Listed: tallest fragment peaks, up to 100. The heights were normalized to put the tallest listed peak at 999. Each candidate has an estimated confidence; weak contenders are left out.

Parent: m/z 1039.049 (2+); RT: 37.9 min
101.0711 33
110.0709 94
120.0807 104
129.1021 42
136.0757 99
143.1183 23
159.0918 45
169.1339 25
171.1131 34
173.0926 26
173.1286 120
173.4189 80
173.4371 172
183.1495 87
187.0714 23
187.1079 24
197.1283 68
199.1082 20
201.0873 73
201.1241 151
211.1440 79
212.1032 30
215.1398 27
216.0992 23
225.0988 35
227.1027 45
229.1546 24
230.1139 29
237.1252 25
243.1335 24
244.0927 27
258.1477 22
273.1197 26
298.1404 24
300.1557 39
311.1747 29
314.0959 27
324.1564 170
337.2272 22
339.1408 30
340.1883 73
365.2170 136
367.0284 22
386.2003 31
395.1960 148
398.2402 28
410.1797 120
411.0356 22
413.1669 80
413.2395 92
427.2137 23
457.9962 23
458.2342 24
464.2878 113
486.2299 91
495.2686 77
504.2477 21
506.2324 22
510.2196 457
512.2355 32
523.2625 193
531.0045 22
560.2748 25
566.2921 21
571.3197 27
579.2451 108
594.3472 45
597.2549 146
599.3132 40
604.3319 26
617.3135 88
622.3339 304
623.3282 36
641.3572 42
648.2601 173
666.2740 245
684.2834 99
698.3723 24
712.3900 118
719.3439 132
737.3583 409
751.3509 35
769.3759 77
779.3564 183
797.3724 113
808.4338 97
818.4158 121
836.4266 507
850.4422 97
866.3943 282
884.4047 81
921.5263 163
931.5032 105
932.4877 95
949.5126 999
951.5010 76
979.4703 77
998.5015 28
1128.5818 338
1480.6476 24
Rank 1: HSNALVDVLPPEADSSISLL
Confidence: 0.90
Matched intensity: 50%
Cleavages seen: 8 of 19
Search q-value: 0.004
Peptide ends: one end was not made by the enzyme
Identified fragments: y11 1128.5818; b2 225.0988; b3 339.1408; b4 410.1797; b5 523.2625; b6 622.3339; b7 737.3583; b8 836.4266; b9 949.5126; b5-NH3 506.2324; b7-H2O 719.3439; b8-H2O 818.4158; b9-H2O 931.5032; b9-NH3 932.4877; a5 495.2686; a8 808.4338; int(SNA) 273.1197; int(PEA) 298.1404; int(PPE) 324.1564; int(PPEA) 395.1960; int(NALV) 398.2402; int(PEAD) 413.1669; int(PPEAD) 510.2196; int(PPEADS) 597.2549; imm H 110.0709

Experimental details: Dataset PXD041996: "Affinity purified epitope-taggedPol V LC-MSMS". The sample analysed here came from Arabidopsis thaliana. Proteins were subjected to digestion with trypsin. The instrument in this experiment was Q Exactive; ions were fragmented by HCD.